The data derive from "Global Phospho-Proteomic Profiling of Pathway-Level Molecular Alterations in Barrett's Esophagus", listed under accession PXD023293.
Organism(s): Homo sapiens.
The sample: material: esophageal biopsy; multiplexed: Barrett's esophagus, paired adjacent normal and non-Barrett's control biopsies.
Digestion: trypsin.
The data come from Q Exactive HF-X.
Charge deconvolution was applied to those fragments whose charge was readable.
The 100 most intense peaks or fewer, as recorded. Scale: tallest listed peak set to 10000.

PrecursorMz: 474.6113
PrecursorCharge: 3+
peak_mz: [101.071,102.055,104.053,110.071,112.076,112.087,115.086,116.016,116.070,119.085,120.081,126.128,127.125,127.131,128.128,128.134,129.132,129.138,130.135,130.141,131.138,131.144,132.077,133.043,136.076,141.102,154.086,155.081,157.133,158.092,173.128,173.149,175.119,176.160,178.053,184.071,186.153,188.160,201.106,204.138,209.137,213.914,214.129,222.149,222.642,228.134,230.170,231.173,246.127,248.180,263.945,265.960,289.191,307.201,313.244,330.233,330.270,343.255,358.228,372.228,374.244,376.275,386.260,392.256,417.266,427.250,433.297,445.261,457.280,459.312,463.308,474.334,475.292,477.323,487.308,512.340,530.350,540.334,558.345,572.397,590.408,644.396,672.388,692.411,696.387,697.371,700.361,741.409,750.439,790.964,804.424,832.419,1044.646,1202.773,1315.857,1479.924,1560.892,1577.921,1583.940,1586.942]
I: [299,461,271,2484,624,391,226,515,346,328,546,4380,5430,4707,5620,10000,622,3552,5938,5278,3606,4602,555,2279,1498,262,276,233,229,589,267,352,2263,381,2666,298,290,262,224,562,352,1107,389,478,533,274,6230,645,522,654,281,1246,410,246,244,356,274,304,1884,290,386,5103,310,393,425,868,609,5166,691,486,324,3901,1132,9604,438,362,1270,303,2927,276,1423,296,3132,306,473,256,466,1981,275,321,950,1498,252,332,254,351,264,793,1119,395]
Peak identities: 376.275 y1 +K(+229.16) | 477.323 y2 +T | 590.408 y3 +L | 750.439 y4 +C(+57.02) | 358.228 b1 +(+229.16)-Q | 445.261 b2 +S | 558.345 b3 +L | 672.388 b4 +N | 832.419 b5 +C(+57.02) | 459.312 y2-18 | 572.397 y3-18 | 427.250 b2-18 | 540.334 b3-18 | 330.233 a1 | 417.266 a2 | 530.350 a3 | 644.396 a4 | 804.424 a5 | 228.134 LN internal | 101.071 immonium Q | 133.043 immonium C(cam) | 230.170 cleaved tag | 126.128 reporter | 127.125 reporter | 127.131 reporter | 128.128 reporter | 128.134 reporter | 129.132 reporter | 129.138 reporter | 130.135 reporter | 130.141 reporter | 131.138 reporter | 131.144 reporter | 231.173 cleaved tag 13C
Peptide call: (+229.16)-QSLNC(+57.02)LTK(+229.16)
ID confidence: very strong, 99%
PTMs: a TMT 6/10/11-plex tag on the N-terminus, carbamidomethylation on C5 and a TMT 6/10/11-plex tag on K8
Elemental formula: C55[13C]8H110N14[15N]2O18S
Monoisotopic mass: 1420.8114 Da
Intensity explained: 71%
Cleavages seen: 7 of 7
From protein: Glutathione S-transferase LANCL1 (LANCL1, O43813)
Taxon: Homo sapiens
Order taken from the database: none